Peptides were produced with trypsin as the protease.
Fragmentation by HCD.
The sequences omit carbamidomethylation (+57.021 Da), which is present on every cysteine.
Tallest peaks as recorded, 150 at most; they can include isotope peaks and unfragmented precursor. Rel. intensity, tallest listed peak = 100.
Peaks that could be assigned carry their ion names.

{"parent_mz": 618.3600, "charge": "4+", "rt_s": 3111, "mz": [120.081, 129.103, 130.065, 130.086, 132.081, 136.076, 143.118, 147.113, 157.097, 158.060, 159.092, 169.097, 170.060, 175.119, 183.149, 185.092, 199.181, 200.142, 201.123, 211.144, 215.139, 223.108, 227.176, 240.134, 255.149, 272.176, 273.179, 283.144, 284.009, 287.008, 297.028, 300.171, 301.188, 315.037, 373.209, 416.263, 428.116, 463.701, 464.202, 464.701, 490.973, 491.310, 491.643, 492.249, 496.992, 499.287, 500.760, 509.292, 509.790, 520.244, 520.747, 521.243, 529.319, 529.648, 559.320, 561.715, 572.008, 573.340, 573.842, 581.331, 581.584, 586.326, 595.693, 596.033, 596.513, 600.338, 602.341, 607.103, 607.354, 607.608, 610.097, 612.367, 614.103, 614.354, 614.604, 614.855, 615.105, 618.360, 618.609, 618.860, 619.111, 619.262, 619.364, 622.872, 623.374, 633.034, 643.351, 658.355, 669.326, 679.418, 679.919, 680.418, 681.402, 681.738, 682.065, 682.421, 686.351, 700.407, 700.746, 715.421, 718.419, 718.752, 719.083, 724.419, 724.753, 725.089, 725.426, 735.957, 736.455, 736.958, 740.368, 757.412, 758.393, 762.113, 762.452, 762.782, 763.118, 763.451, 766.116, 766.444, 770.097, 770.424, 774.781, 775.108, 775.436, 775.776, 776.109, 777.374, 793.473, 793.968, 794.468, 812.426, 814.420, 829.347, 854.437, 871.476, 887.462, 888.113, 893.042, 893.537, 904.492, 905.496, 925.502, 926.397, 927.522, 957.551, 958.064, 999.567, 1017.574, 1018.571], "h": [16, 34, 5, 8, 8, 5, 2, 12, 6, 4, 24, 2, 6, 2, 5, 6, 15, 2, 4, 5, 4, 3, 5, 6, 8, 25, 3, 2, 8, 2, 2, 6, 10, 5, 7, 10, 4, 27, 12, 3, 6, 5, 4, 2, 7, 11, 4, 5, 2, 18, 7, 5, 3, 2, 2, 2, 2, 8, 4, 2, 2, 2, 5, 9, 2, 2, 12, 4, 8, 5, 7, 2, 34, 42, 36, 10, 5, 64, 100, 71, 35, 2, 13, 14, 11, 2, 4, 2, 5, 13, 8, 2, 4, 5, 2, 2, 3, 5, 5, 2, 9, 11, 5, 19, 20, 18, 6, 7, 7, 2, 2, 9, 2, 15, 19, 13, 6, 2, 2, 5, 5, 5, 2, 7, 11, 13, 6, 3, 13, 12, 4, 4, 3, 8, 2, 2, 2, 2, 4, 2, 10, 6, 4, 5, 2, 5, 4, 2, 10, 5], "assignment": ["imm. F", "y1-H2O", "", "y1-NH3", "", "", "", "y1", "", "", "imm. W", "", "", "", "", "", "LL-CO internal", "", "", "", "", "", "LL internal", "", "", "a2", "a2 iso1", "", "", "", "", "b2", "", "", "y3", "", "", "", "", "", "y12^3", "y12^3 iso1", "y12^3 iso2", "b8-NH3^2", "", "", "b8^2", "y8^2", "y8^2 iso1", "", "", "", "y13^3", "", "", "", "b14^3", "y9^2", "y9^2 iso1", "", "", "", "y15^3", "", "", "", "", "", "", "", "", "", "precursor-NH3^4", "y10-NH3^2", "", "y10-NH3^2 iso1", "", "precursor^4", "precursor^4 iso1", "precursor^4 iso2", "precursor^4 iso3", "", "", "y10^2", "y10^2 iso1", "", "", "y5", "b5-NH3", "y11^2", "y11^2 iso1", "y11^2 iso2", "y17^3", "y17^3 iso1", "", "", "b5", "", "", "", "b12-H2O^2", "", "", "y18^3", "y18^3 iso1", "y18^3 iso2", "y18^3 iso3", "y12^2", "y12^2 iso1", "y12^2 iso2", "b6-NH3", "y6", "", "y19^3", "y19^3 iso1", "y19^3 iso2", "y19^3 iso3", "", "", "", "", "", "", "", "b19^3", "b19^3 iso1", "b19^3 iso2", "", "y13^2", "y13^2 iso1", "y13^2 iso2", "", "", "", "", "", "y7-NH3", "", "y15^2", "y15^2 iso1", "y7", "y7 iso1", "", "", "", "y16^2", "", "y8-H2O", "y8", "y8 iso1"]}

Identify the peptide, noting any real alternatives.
{"WLEKEAKDLLVKLFVREPEK": "90%"}